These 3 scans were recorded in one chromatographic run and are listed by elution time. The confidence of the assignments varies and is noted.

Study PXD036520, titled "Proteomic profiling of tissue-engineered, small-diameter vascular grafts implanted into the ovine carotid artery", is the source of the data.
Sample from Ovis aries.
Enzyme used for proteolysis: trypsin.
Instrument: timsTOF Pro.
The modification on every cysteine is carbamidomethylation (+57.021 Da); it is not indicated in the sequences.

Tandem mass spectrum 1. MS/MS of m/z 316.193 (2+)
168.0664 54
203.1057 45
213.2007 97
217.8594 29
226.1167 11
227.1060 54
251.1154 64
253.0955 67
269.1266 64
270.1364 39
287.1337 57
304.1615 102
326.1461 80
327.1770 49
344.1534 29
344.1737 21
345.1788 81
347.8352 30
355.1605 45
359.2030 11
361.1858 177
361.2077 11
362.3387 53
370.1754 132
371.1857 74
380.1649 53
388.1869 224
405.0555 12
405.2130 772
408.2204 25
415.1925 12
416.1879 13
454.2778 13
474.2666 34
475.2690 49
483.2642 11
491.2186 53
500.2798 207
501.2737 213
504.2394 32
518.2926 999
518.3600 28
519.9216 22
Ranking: unassigned

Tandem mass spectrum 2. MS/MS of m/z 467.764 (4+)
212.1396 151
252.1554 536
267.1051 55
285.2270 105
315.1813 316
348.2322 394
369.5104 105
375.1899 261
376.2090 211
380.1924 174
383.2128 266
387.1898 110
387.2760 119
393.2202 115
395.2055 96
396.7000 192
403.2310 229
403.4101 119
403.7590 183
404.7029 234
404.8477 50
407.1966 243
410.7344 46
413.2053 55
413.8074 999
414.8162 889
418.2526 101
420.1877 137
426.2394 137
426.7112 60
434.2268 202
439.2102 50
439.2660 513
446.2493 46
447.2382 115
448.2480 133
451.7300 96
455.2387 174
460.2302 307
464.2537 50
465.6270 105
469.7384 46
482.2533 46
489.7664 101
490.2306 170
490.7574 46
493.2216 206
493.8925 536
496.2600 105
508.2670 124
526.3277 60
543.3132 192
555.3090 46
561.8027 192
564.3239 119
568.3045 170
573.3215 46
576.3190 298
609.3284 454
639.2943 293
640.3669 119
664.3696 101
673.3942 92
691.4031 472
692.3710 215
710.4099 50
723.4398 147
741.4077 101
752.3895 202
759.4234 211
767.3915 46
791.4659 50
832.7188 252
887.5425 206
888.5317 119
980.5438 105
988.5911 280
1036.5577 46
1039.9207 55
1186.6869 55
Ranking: unknown

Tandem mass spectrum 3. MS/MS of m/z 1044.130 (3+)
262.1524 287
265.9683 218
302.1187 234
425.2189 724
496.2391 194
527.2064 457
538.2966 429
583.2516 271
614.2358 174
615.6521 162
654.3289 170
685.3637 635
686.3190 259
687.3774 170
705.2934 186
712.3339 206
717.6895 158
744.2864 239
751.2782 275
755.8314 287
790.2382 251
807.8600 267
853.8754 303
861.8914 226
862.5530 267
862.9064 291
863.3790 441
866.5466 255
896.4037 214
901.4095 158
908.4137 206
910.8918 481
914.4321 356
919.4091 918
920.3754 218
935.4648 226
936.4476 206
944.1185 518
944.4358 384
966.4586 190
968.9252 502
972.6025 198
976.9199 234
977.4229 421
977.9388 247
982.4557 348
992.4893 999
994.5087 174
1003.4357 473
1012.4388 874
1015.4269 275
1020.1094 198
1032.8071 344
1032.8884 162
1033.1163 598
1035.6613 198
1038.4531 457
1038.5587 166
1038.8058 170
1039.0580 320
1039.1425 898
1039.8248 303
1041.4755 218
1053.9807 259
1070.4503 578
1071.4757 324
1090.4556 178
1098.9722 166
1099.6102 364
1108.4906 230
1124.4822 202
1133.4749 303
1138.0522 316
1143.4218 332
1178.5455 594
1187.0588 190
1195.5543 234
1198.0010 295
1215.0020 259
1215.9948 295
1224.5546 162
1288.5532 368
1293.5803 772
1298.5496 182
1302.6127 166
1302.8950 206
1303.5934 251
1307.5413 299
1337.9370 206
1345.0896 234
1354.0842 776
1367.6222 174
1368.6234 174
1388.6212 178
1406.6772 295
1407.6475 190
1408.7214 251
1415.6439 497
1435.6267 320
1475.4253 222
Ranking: unidentified